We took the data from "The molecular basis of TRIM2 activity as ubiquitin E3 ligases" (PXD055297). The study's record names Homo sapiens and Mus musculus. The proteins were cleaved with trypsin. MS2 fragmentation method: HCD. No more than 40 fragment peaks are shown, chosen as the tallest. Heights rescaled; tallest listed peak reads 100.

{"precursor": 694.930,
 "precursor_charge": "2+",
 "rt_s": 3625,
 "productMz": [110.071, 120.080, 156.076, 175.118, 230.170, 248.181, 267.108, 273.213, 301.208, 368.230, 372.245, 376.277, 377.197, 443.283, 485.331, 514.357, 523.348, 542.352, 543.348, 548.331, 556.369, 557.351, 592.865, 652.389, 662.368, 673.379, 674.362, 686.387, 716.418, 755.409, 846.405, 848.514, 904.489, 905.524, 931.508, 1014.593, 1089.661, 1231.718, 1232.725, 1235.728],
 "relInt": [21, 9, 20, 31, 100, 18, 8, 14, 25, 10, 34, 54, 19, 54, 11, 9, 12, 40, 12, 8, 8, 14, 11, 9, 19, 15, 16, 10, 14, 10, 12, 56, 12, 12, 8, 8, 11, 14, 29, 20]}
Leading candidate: (tmt)-AALATALGDK(tmt) [99%]
Theoretical neutral mass: 1387.8441 Da | Intensity explained: 31% | Bond coverage: 6 of 9 | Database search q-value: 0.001 | Observed mass: 1387.845 Da | Specificity: one end was not made by the enzyme | Residues the ladder does not order: T5-L7, G8-D9
Interpreted peaks:
230.17 tag ion
376.28 y1
372.25 b2
301.21 b1
273.21 a1
485.33 b3
556.37 b4
548.33 y3